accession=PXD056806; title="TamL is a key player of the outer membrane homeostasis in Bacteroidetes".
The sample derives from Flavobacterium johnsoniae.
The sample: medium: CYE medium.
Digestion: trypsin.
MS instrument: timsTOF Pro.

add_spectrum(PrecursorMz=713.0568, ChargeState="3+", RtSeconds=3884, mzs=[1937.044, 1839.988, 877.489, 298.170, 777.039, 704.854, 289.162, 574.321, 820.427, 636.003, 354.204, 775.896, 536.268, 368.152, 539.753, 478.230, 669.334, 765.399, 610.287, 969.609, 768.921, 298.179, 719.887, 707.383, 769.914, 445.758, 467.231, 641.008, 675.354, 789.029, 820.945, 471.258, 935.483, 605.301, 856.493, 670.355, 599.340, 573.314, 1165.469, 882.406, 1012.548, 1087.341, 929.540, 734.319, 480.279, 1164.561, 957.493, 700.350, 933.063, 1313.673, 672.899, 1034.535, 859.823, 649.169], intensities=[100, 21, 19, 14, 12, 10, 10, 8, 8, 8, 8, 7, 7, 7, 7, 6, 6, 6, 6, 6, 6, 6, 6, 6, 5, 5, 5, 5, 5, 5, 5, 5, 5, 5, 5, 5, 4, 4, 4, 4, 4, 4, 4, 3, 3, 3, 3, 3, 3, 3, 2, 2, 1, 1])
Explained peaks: 574.321 is y6, 929.540 is y9 +IEI, 769.914 is y15^2+, 820.427 is y16^2+ +T, 1839.988 is y18 +SL, 1937.044 is y19 +P, 1012.548 is y20^2+ +S, 298.179 is b3 +LSP, 599.340 is b6 +SLT, 480.279 is b5-H2O, 707.383 is precursor-NH3^3+
Assignment: LSPSLTTVSQHGIEIGEVAAK 90%
PTMs: none | Share of listed intensity explained: 41% | Bond coverage: 7 of 20 | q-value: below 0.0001 | Neutral mass: 2136.149 Da | Residues the ladder does not order: S4-L5, T7-G12, I13-I15, G16-K21